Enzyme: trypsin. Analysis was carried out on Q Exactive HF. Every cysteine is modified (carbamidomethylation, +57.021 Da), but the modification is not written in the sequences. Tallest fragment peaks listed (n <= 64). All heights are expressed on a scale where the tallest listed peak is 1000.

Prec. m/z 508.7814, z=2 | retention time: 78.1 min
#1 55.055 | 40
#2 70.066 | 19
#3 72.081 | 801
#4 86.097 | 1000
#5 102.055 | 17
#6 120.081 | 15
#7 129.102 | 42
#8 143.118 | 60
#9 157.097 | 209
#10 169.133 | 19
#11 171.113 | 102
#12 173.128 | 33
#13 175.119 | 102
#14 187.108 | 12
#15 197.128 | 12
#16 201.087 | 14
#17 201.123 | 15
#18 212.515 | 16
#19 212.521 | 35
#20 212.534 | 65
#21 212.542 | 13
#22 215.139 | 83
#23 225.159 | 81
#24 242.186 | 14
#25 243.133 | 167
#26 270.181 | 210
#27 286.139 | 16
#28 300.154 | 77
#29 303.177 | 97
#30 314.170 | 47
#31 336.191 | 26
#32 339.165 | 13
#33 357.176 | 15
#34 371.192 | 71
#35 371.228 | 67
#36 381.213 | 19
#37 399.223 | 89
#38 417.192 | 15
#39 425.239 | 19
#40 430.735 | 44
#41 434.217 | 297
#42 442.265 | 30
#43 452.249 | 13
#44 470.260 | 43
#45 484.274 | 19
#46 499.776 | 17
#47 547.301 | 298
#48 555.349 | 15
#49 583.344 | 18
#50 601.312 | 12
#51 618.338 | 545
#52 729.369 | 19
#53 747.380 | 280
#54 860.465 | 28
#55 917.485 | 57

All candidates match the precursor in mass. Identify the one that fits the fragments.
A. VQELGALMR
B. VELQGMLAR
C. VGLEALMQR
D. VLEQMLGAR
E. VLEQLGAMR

Final answer: C, VGLEALMQR. Counting the matched b and y ions gives 5 for A, 4 for B, 14 for C, 6 for D and 6 for E.

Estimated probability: 99%
What each peak is: 86.097 is immonium L/I, 72.081 is immonium V, 618.338 is y5, 547.301 is y4, 434.217 is y3, 747.380 is y6, 270.181 is b3, 157.097 is b2, 243.133 is int(LE), 175.119 is y1, 171.113 is int(GL), 303.177 is y2, 399.223 is b4, 215.139 is int(LE-CO), 300.154 is int(GLE), 371.192 is int(GLEA), 371.228 is a4, 143.118 is int(GL-CO), 917.485 is y8, 314.170 is int(LEA), 430.735 is y7++, 470.260 is b5, 129.102 is a2, 442.265 is a5, 860.465 is y7, 729.369 is y6-H2O, 381.213 is b4-H2O, 583.344 is b6, 102.055 is immonium E, 499.776 is prec-H2O++, 555.349 is a6, 417.192 is y3-NH3, 242.186 is a3, 201.087 is int(EA), 452.249 is b5-H2O, 601.312 is y5-NH3